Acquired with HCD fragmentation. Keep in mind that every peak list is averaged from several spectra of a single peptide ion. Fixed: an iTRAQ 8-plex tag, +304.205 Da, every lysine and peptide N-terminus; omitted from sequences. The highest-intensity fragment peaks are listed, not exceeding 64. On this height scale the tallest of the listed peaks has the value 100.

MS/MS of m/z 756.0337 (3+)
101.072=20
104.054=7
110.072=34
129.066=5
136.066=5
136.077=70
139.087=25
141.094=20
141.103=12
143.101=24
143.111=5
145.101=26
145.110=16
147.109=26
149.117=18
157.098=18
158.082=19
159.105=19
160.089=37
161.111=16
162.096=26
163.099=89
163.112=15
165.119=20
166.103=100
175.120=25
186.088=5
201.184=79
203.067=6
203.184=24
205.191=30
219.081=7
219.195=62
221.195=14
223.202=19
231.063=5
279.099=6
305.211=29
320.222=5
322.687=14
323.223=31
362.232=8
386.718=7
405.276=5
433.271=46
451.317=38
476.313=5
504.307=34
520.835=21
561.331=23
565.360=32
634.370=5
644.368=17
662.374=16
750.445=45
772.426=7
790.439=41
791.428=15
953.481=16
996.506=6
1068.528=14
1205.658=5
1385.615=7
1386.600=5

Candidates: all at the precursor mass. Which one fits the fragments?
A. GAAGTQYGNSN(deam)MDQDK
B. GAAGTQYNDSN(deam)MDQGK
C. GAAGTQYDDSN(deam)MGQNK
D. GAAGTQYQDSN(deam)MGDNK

C: GAAGTQYDDSN(deam)MGQNK. The counts of b and y ions that match are 8 for A, 8 for B, 13 for C and 9 for D.

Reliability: firm
Fragment assignments: 101.07: imm. Q | 104.05: imm. M | 136.08: imm. Y | 305.21: tag ion | 362.23: b1 | 405.28: a2 | 433.27: b2 | 451.32: y1 | 476.31: a3 | 504.31: b3 | 561.33: b4 | 565.36: y2 | 644.37: b5-H2O | 662.37: b5 | 750.45: y4 | 772.43: b6-H2O | 790.44: b6 | 953.48: b7 | 996.51: y6 | 1068.53: b8 | 1385.62: b11 | 1386.60: b11 iso1